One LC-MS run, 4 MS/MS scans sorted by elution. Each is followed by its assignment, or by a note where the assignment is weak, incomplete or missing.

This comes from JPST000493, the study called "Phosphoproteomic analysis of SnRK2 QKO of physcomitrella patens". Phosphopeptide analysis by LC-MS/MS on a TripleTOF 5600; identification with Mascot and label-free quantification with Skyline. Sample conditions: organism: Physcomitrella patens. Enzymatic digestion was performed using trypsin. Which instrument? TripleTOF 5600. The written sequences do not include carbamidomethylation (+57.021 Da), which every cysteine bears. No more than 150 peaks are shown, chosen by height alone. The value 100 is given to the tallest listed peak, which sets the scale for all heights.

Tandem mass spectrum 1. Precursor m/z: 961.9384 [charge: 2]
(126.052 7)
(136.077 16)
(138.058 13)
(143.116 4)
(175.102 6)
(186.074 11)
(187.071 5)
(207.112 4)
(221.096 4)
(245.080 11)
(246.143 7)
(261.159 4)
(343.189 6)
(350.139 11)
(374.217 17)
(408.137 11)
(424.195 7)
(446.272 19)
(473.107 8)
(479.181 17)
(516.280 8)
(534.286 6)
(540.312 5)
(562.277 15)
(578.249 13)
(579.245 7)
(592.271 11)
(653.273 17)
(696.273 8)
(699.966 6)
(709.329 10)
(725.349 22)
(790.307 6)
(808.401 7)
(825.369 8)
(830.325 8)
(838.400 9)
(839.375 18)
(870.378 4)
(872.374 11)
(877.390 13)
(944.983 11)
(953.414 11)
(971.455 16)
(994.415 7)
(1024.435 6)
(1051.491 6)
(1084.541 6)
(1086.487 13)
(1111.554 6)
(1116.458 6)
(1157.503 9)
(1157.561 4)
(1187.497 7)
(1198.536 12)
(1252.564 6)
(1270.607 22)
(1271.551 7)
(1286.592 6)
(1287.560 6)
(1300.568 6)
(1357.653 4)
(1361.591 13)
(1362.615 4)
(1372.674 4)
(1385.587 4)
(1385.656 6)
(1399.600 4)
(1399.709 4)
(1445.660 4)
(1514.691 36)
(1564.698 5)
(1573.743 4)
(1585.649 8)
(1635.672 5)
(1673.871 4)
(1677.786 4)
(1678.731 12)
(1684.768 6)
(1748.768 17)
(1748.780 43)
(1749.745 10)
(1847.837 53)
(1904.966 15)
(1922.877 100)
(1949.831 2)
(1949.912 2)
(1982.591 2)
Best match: GYEVLYM(ox)VDAIDEYAVG (confident, 99%)
Explained intensity: 46%
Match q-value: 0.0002
Neutral mass: 1921.862 Da
Interpreted peaks: Imm-Y 136.077 | b2 221.096 | y3 246.143 | b3 350.139 | internal DEY 408.137 | b5 562.277 | y6 653.273 | b6 725.349 | b7 872.374 | precursor-NH3²⁺ 953.414 | b8 971.455 | y10 1051.491 | b9 1086.487 | b10 1157.503 | y11 1198.536 | b11 1270.607 | y12 1361.591 | b12 1385.656 | b13 1514.691 | y14 1573.743 | y15-H2O 1684.768 | b15 1748.768 | b16 1847.837 | precursor 1922.877

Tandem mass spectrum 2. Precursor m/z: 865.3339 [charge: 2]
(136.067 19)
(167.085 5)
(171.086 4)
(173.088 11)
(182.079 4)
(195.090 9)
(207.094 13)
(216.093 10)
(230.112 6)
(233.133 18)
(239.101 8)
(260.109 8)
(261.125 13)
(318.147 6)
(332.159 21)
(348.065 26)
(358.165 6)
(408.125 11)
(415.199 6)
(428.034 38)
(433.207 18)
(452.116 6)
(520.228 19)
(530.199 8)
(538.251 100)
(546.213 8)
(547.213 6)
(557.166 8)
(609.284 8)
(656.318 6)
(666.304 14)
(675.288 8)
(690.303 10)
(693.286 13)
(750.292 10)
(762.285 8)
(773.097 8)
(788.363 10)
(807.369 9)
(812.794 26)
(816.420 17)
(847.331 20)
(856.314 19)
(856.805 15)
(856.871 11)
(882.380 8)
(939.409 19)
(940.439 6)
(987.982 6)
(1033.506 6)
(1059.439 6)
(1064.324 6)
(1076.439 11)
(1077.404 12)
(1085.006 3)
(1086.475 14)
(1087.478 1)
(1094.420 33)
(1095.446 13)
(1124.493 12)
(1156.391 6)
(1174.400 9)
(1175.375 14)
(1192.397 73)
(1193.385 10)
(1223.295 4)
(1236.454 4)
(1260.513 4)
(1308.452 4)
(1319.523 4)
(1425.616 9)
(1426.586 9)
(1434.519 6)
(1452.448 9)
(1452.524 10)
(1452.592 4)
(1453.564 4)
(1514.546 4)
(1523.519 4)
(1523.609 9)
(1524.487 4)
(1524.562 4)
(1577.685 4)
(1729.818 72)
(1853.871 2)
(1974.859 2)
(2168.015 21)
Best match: TNSS(ph)SSFGSEGAPYATS (possible, 50%); else TNS(ph)SSSFGSEGAPYATS (unlikely, 30%); else T(ph)NSSSSFGSEGAPYATS (unlikely, 10%)
The fragments leave the site open.
Neutral mass: 1728.653 Da
Interpreted peaks (top candidate): y2 207.094 | b2 216.093 | internal APY 332.159 | internal PYAT 433.207 | b4-H2O 452.116 | y5-H2O 520.228 | y5 538.251 | b6-H3PO4 546.213 | b6-H3PO4 M+1 547.213 | b5 557.166 | y6 609.284 | y7 666.304 | b7-H3PO4 693.286 | b8-H3PO4 750.292 | precursor-H2O²⁺ 856.314 | y9 882.380 | y10 939.409 | y11 1086.475 | y11 M+1 1087.478 | b12-H3PO4 1094.420 | b12-H2O 1174.400 | b12-NH3 1175.375 | b12 1192.397 | y13 1260.513 | b15-H3PO4 1425.616 | b14-H2O 1434.519 | b14 1452.524 | y15 1514.546

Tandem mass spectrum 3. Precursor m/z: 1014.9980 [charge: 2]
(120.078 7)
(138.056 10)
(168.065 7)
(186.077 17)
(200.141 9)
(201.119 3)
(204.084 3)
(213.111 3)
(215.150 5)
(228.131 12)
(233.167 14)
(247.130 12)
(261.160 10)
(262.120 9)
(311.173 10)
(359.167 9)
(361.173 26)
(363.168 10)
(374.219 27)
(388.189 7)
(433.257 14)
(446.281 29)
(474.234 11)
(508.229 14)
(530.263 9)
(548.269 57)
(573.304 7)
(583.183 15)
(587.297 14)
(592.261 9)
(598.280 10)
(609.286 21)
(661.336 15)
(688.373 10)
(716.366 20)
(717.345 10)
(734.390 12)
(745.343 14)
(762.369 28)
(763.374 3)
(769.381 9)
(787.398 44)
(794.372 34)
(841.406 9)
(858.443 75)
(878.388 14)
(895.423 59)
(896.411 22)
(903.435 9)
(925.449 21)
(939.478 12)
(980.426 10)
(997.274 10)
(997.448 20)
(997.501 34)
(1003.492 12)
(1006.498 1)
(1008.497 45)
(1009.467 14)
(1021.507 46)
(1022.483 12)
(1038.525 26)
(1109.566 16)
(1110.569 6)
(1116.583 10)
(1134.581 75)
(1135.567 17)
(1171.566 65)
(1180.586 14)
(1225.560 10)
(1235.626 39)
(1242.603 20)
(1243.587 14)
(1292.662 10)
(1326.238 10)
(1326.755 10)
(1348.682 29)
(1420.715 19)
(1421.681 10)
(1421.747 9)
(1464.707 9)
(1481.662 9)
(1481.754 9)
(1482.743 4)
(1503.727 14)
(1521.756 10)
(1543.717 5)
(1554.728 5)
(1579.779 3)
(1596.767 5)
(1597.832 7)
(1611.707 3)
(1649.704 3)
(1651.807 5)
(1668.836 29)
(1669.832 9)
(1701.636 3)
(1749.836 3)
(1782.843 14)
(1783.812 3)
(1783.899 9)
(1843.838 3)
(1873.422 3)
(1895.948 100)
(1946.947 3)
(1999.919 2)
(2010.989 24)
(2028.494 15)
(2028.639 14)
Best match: FLATDPAAAYITGQTFNID (confident, 99%)
Explained intensity: 57%
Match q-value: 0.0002
Neutral mass: 2027.981 Da
Interpreted peaks: a2 233.167 | y2 247.130 | b2 261.160 | internal FN 262.120 | internal PAAA 311.173 | y3 361.173 | internal TFN 363.168 | internal PAAAY 474.234 | b5-H2O 530.263 | b5 548.269 | y5-NH3 592.261 | y5 609.286 | a7 688.373 | b7 716.366 | b8-H2O 769.381 | b8 787.398 | y7 794.372 | b9 858.443 | y8-NH3 878.388 | y8 895.423 | b10-H2O 1003.492 | precursor-NH3²⁺ 1006.498 | y9 1008.497 | b10 1021.507 | b11-H2O 1116.583 | b11 1134.581 | y10 1171.566 | y11-NH3 1225.560 | b12 1235.626 | y11 1242.603 | b13 1292.662 | b14 1420.715 | y14-NH3 1464.707 | y14 1481.754 | b15-H2O 1503.727 | b15 1521.756 | y15 1596.767 | b16-NH3 1651.807 | b16 1668.836 | b16 M+1 1669.832 | b17 1782.843 | b18 1895.948

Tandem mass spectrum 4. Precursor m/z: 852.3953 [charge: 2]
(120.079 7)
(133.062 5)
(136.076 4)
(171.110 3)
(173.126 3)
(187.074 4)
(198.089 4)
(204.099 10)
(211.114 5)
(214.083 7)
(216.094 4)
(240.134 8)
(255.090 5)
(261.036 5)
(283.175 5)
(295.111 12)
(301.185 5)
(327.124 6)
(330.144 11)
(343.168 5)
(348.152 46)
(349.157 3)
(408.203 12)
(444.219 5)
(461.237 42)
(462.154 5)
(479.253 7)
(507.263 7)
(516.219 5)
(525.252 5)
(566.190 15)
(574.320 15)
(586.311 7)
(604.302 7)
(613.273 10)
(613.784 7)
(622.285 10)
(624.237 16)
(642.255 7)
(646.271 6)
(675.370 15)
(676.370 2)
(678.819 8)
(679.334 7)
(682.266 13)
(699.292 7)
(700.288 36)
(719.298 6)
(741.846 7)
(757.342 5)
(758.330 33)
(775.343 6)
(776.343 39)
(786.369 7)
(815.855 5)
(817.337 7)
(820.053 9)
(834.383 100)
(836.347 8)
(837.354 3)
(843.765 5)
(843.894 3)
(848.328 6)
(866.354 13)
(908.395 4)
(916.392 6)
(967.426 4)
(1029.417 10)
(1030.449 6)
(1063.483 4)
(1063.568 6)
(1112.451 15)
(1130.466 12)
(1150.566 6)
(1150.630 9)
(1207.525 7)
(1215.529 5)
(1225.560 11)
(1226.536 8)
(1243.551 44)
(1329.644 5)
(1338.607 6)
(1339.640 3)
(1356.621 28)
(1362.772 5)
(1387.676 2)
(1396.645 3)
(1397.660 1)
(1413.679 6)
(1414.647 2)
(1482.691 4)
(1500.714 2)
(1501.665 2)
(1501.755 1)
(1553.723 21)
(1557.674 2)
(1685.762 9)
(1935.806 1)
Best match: FM(ox)IVDDEYTIIGSAN (confident, 99%)
Explained intensity: 40%
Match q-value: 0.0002
Neutral mass: 1702.776 Da
Interpreted peaks: Imm-F 120.079 | y1 133.062 | Imm-Y 136.076 | y2-NH3 187.074 | y2 204.099 | b2 295.111 | y4-H2O 330.144 | y4 348.152 | y4 M+1 349.157 | b3 408.203 | y5 461.237 | b4 507.263 | y6 574.320 | b5 622.285 | y7 675.370 | y7 M+1 676.370 | b6-H2O 719.298 | precursor-NH3²⁺ 843.894 | b7 866.354 | b8 1029.417 | b9-H2O 1112.451 | b9 1130.466 | b10-H2O 1225.560 | b10 1243.551 | b11-H2O 1338.607 | b11 1356.621 | b12 1413.679 | b13-H2O 1482.691 | b13 1500.714 | b14-H2O 1553.723